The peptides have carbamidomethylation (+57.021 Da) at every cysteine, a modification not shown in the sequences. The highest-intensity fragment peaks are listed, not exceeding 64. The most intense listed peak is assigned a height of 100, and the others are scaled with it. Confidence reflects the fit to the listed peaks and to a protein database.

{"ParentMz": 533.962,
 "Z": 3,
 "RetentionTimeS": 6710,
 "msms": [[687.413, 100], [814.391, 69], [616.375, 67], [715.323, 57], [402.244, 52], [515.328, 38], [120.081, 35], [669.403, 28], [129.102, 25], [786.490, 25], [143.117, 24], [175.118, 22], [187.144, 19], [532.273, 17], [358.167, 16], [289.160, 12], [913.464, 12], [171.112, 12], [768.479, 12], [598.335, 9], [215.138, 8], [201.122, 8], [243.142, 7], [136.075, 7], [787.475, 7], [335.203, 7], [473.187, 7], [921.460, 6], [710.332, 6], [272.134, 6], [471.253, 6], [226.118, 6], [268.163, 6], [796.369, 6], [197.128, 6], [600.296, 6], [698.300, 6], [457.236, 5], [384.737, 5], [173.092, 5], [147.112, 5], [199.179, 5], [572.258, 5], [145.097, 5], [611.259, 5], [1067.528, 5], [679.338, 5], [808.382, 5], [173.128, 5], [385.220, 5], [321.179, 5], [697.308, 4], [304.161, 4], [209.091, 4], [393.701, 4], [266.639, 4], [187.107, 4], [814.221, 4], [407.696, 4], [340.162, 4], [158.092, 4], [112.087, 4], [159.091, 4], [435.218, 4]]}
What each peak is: 112.087 immonium R-NH3; 143.117 int(VA-CO); 145.097 int(AT-CO); 158.092 y1-NH3; 171.112 int(VA); 173.092 int(AT); 175.118 y1; 187.144 int(TI-CO); 197.128 int(TI-H2O); 215.138 int(TI); 226.118 b2-NH3; 243.142 b2; 272.134 y2-NH3; 289.160 y2; 335.203 y6-H2O++; 340.162 b3-H2O; 358.167 b3; 384.737 y7-H2O++; 385.220 y3-NH3; 402.244 y3; 407.696 b7++; 457.236 b8++; 471.253 b4; 473.187 int(DIED); 515.328 y4; 600.296 b5; 616.375 y5; 669.403 y6-H2O; 687.413 y6; 697.308 b6-H2O; 698.300 b6-NH3; 715.323 b6; 814.391 b7; 913.464 b8; 1067.528 b10-H2O
Assignment: NKDIEDVVATILNR (secure, 99%)
Modified residues: none | Share of listed intensity explained: 73% | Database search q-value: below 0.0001 | Source protein: Fructose-1,6-bisphosphatase (glpX, A0ABM5M2E3) | Residues: 151-164 | Species: Bacillus atrophaeus | Order not shown by the fragments: N1-K2

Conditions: The biological source of the sample is Bacillus atrophaeus ATCC 9372. Experimental condition: strain: ATCC 9372; material: spores; extract: SDS-PAGE single band, trypsin digest. enzyme=trypsin. The data come from Q Exactive HF.